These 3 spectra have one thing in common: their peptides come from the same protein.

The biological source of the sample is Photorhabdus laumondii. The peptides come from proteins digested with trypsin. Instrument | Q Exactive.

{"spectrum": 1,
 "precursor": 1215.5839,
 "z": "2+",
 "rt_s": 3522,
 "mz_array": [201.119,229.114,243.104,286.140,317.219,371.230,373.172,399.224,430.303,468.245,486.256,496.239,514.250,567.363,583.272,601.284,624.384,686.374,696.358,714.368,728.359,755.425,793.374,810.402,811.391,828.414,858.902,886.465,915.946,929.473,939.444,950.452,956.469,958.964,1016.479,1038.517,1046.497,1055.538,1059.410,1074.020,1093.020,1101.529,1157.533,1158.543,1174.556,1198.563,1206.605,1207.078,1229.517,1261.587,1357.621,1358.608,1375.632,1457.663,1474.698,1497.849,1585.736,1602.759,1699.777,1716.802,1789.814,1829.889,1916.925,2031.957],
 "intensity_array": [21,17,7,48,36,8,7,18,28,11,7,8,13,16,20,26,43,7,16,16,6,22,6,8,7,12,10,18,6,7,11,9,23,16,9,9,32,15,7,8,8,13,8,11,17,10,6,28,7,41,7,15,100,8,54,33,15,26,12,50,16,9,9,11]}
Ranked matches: {"DIGLDSLNQVNSQC(+57.02)MMGHLGIK": "99%"}
Fragment assignments:
ion	m/z
int SL	201.12
int NQ	243.10
b3	286.14
y3	317.22
a4	371.23
int GLDS	373.17
b4	399.22
y4	430.30
a5	486.26
b5-H2O	496.24
b5	514.25
y5	567.36
b6-H2O	583.27
b6	601.28
y6	624.38
a7	686.37
b7-H2O	696.36
b7	714.37
y7	755.43
y14-NH3++	793.37
b8-H2O	810.40
b8-NH3	811.39
b8	828.41
y15++	858.90
y8	886.47
b9-NH3	939.44
y17-NH3++	950.45
b9	956.47
y17++	958.96
y18++	1016.48
b10-NH3	1038.52
y9	1046.50
b10	1055.54
y20-NH3++	1093.02
y20++	1101.53
y10-NH3	1157.53
y10-NH3 13C	1158.54
y10	1174.56
p-NH3++	1207.08
y11	1261.59
y12-H2O	1357.62
y12-NH3	1358.61
y12	1375.63
y13-NH3	1457.66
y13	1474.70
y14-NH3	1585.74
y14	1602.76
y15-NH3	1699.78
y15	1716.80
y16	1829.89
y17	1916.93
y18	2031.96

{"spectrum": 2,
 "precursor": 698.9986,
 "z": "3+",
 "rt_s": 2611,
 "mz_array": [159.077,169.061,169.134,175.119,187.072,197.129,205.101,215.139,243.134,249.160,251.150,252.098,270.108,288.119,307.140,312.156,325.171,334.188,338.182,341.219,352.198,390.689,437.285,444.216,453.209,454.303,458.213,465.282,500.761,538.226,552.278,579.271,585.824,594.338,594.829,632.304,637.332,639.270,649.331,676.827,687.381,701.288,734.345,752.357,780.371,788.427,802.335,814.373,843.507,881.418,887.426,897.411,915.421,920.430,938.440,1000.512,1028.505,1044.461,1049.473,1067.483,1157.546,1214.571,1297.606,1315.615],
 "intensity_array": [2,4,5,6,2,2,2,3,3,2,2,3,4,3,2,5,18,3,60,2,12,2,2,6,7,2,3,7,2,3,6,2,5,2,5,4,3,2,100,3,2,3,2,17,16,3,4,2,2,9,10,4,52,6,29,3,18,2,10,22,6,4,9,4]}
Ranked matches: {"ITHIGDDYIEGTMPVDYR": "99%"}
Fragment assignments:
ion	m/z
int GT	159.08
int EG-H2O	169.06
y1	175.12
int EG	187.07
b2-H2O	197.13
b2	215.14
int IE	243.13
int HI	251.15
int EGT-H2O	270.11
int EGT	288.12
int PVD	312.16
y5++	325.17
b3-H2O	334.19
y2	338.18
b3	352.20
y6++	390.69
a4	437.29
y3	453.21
b8++	458.21
b4	465.28
y4	552.28
y5-NH3	632.30
b6	637.33
y5	649.33
b7-H2O	734.35
b7	752.36
y6	780.37
y7	881.42
a8	887.43
b8-H2O	897.41
b8	915.42
y8-H2O	920.43
y8	938.44
a9	1000.51
b9	1028.51
y9-H2O	1049.47
y9	1067.48
b10	1157.55
b11	1214.57
b12-H2O	1297.61
b12	1315.62

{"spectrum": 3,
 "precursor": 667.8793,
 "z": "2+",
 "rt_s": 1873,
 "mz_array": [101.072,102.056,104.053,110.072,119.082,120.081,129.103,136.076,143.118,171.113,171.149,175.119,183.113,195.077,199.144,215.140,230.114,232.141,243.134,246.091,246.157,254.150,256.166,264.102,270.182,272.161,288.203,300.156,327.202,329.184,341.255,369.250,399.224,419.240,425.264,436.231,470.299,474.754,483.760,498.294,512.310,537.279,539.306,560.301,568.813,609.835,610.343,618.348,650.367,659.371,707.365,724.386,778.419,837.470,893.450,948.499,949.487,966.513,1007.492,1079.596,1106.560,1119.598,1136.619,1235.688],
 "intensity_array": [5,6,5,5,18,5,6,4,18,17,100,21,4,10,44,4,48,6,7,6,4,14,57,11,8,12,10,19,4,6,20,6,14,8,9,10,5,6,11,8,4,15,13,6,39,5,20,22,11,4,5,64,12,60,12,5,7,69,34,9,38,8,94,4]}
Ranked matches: {"VVGLEINANHIR": "99%"}
Fragment assignments:
ion	m/z
imm(E)	102.06
imm(H)	110.07
int GL-CO	143.12
int GL	171.11
a2	171.15
y1	175.12
b2	199.14
int LE-CO	215.14
int LE	243.13
b3	256.17
int VGL	270.18
y2	288.20
int GLE	300.16
a4	341.26
b4	369.25
int VGLE	399.22
y7++	419.24
y3	425.26
int ANHI	436.23
a5	470.30
y8-H2O++	474.75
y8++	483.76
b5	498.29
y4	539.31
y10-NH3++	560.30
y10++	568.81
y11-NH3++	609.84
y5	610.34
y11++	618.35
p-NH3++	659.37
y6-NH3	707.37
y6	724.39
y7	837.47
y8-H2O	948.50
y8-NH3	949.49
y8	966.51
y9	1079.60
y10-NH3	1119.60
y10	1136.62
y11	1235.69

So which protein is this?
1,4-dihydroxy-2-naphthoyl-CoA hydrolase (menI, A0A6L9JEM7).

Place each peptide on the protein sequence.
DIGLDSLNQVNSQCMMGHLGIK (6-27), ITHIGDDYIEGTMPVDYR (28-45), VVGLEINANHIR (80-91).

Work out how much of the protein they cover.
Out of 138 residues, 52; that is 38%.